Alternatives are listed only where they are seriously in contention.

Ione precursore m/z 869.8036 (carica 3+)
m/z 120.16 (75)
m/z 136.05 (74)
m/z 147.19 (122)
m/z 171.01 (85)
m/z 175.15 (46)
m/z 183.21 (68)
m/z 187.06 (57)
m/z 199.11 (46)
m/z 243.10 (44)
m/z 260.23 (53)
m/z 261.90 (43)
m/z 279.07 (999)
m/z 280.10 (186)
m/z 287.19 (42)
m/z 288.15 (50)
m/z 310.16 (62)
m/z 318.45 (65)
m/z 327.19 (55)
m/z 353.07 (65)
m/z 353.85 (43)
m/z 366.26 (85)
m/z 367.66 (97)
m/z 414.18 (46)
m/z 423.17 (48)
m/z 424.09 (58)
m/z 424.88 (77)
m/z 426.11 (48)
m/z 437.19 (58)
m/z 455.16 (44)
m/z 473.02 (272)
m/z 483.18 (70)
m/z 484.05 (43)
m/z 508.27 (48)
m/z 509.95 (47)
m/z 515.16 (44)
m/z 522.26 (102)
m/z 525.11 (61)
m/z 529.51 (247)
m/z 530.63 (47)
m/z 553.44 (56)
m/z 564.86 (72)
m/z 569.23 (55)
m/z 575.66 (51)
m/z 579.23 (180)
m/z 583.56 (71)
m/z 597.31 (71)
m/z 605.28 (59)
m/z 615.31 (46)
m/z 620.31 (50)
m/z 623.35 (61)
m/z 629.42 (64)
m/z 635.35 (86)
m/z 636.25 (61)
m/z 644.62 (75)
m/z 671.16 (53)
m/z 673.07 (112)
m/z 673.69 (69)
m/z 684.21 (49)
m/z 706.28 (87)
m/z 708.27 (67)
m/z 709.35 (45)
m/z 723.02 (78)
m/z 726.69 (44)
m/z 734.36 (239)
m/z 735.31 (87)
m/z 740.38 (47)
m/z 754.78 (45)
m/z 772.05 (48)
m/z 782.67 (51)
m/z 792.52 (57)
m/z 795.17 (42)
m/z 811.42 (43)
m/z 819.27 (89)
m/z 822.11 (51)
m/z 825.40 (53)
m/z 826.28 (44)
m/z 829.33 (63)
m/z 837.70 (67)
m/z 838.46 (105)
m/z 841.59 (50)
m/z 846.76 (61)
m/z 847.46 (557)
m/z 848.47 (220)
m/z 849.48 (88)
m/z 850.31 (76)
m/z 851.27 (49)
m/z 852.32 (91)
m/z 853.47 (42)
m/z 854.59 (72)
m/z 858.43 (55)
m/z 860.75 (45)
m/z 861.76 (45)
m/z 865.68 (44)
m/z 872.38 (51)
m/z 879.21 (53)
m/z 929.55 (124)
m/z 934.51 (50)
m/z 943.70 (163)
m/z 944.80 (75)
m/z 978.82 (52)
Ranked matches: {"RLHDLVLPLVMGVQQGEVLGSSPY": 0.99}
Molecular formula: C117H191N31O34S
Calculated monoisotopic mass: 2606.3890 Da
Precursor mass error: -0.0 ppm
Intensity explained: 39%
Bond coverage: 10 of 23
Measured neutral mass: 2606.389 Da
Order not fixed by the main ion series: R1-D4, V10-G12, V13-E17, V18-S21, P23-Y24
Peak labels:
136.05  imm. Y
279.07  y_2
366.26  y_3
367.66  b_6++
473.02  b_8++
522.26  b_4
529.51  b_9++
605.28  y_6-H2O
635.35  b_5
673.07  b_12++
734.36  b_6
735.31  b_6 iso1
847.46  b_7
848.47  b_7 iso1
943.70  b_17++

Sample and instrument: Peptides were generated by digestion with trypsin. Fragmentation: HCD. Fragment tolerance: 0.5 m/z.